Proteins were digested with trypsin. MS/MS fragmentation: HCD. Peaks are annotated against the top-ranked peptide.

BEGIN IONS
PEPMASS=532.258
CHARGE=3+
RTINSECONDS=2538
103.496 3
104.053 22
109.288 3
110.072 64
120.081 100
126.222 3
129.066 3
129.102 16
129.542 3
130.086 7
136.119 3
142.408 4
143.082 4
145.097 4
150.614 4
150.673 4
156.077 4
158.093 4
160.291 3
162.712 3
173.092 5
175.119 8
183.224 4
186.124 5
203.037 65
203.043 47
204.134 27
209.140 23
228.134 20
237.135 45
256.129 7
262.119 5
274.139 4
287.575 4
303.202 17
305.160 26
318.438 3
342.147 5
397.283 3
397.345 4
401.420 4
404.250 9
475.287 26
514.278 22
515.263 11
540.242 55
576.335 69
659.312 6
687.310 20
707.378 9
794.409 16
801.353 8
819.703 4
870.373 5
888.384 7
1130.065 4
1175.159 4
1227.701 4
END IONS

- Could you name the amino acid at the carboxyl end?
  Lysine, symbol K.

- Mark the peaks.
  204.134 is y2, 303.202 is y3, 404.250 is y4, 475.287 is y5, 576.335 is y6, 707.378 is y7, 794.409 is y8, 237.135 is b2, 540.242 is b5, 687.310 is b6, 801.353 is b7, 888.384 is b8, 129.102 is y1-H2O, 130.086 is y1-NH3, 186.124 is y2-H2O, 870.373 is b8-H2O, 209.140 is a2, 659.312 is a6, 145.097 is internal TA-CO, 173.092 is internal TA, 256.129 is internal TAT-H2O, 262.119 is internal FN, 274.139 is internal TAT, 104.053 is immonium M, 110.072 is immonium H, 120.081 is immonium F

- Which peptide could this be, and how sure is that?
  HVTSDFNSMTATVGK
Certainty: very high, 99%

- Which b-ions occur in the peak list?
  b2, b5, b6, b7 and b8.

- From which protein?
  Glutamine and serine-rich protein 1 (QSER1, Q2KHR3), residues 898 to 912.

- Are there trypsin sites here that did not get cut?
  Missed cleavages: none.